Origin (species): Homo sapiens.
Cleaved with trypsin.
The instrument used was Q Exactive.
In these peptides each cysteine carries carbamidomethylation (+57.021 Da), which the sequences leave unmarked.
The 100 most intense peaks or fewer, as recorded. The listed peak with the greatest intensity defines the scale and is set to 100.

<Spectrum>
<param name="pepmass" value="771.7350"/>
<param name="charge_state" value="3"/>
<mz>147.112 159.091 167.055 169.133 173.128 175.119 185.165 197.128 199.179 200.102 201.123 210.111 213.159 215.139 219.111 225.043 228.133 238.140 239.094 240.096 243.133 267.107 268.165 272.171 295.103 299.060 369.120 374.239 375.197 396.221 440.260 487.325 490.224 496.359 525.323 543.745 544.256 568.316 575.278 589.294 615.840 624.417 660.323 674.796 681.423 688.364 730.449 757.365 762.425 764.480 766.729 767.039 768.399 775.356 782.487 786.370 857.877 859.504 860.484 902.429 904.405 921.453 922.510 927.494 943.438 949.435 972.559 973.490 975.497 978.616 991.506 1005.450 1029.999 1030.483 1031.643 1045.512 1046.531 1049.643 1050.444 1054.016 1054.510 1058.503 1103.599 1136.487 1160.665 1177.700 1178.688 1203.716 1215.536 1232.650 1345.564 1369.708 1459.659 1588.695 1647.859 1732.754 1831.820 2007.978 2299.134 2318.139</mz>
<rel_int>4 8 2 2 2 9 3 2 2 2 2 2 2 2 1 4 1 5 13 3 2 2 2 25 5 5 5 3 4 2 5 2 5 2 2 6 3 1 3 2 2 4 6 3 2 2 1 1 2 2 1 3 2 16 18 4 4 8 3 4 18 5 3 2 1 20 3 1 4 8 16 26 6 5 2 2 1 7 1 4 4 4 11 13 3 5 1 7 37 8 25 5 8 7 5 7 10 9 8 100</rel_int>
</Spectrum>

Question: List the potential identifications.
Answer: RILLQGTPVAQMTEDAVDAER
Confidence in the match: 99%
Also possible: none close

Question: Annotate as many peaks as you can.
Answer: 175.119 (y_1), 375.197 (y_3), 490.224 (y_4), 589.294 (y_5), 660.323 (y_6), 775.356 (y_7), 904.405 (y_8), 1005.450 (y_9), 1136.487 (y_10), 496.359 (b_4), 624.417 (b_5), 782.487 (b_7), 978.616 (b_9), 1049.643 (b_10), 525.323 (b_10²⁺), 1177.700 (b_11), 764.480 (b_7-H2O), 1160.665 (b_11-NH3), 268.165 (internal PVA), 396.221 (internal PVAQ)

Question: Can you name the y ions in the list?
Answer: y1, y3, y4, y5, y6, y7, y8, y9 and y10.

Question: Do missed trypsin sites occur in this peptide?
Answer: 1, located after R1.

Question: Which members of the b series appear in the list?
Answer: b4, b5, b7, b9, b10 and b11.